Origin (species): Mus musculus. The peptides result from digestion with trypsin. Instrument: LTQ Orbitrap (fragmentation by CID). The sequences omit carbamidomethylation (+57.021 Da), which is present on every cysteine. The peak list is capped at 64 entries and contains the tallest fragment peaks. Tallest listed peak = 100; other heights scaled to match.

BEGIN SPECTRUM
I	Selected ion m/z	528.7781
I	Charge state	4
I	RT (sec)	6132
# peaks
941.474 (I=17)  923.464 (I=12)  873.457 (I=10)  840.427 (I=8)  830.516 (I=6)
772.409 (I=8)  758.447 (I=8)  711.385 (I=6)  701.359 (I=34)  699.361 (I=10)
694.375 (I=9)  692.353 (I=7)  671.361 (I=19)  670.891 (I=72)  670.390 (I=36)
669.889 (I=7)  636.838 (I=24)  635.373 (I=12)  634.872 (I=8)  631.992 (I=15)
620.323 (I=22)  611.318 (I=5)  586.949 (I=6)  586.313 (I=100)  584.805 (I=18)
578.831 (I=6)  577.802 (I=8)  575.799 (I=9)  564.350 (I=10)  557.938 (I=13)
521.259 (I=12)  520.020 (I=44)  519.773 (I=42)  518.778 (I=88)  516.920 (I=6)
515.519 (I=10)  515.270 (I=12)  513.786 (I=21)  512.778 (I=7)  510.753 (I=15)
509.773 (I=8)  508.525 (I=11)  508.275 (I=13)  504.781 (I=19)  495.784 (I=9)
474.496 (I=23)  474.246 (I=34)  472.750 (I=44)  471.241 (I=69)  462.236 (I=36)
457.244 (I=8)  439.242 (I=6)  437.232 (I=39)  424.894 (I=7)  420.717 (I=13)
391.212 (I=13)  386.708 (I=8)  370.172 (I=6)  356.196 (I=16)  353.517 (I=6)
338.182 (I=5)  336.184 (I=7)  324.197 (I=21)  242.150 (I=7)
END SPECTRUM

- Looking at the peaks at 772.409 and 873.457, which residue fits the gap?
  Observed difference: 101.048. Matching residue: threonine (T). Residue mass: 101.048.

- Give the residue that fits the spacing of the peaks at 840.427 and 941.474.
  With a residue mass of 101.048, threonine (T) matches the gap of 101.047.

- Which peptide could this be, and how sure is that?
  SLHLLM(ox)ETLNATTPHYVR
Probability correct: 0.99

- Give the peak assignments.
  y5²⁺ (336.184); b3 (338.182); y9³⁺ (353.517); b6²⁺ (356.196); y6²⁺ (386.708); y10³⁺ (391.212); b7²⁺ (420.717); y11³⁺ (424.894); y7²⁺ (437.232); b8-H2O²⁺ (462.236); b8²⁺ (471.241); y8²⁺ (472.750); prec-CH4SO⁴⁺ (512.778); y13³⁺ (516.920); b9-H2O²⁺ (518.778); y9-NH3²⁺ (521.259); b5 (564.350); b10-H2O²⁺ (575.799); y10-NH3²⁺ (577.802); b10²⁺ (584.805); y10²⁺ (586.313); b11-H2O²⁺ (611.318); b11²⁺ (620.323); y11²⁺ (636.838); y5 (671.361); y12-H2O²⁺ (692.353); y12²⁺ (701.359); b6 (711.385); y6 (772.409); b7 (840.427); y7 (873.457); b8-H2O (923.464); b8 (941.474)

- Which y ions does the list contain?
  y5, y6, y7, y8, y9, y10, y11, y12 and y13.

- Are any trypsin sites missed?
  Zero missed sites.

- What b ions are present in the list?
  b3, b5, b6, b7, b8, b10 and b11.